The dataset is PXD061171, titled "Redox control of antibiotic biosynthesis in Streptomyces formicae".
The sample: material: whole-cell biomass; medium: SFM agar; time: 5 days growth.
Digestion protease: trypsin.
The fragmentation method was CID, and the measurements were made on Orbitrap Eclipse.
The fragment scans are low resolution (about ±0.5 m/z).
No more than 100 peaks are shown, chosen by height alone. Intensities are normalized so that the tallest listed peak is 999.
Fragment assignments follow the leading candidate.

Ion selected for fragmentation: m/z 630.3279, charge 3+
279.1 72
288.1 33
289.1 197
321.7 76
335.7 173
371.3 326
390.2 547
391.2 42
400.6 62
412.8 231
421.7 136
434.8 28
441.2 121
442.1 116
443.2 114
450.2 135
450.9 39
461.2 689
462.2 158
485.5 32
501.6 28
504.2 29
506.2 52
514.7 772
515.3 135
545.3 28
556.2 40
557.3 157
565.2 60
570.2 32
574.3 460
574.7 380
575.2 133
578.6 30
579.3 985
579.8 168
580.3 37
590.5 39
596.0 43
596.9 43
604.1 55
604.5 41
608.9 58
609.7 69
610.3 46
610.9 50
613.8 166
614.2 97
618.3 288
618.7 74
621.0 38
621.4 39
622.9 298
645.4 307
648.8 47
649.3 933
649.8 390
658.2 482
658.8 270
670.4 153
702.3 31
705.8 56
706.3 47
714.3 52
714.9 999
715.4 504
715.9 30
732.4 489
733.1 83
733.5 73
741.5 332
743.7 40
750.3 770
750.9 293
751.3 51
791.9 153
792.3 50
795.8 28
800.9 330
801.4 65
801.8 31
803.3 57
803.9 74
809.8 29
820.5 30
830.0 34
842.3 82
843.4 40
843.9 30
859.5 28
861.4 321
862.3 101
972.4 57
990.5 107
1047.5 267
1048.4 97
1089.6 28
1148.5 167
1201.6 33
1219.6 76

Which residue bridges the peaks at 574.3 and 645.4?
The interval measures 71.1 and matches alanine (A), residue mass 71.0.

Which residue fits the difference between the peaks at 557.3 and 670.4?
The two peaks differ by 113.1; this matches leucine or isoleucine (L/I), residue mass 113.1.

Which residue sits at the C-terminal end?
Arginine (R)

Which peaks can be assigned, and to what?
y3 at 289.1, y4 at 390.2, y5 at 461.2, y6 at 574.3, y7 at 645.4, y8 at 732.4, y9 at 861.4, y10 at 990.5, y11 at 1047.5, y12 at 1148.5, y12^2+ at 574.7, y13 at 1219.6, y13^2+ at 610.3, b2 at 557.3, b3 at 670.4, b3^2+ at 335.7, b4^2+ at 371.3, b5 at 842.3, b5^2+ at 421.7, b6^2+ at 450.2, b7^2+ at 514.7, b8^2+ at 579.3, b9^2+ at 622.9, b10^2+ at 658.2, b11^2+ at 714.9, b12^2+ at 750.3, b13^2+ at 800.9, y13-H2O at 1201.6, b9-H2O^2+ at 613.8, b10-H2O^2+ at 649.3, b13-H2O^2+ at 791.9, b4 or b12-H2O^2+ at 741.5, y4 isotope at 391.2, y5 isotope at 462.2, y9 isotope at 862.3, y11 isotope at 1048.4

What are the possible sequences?
[TMTpro]-HDLATGEESALATGGR, very strong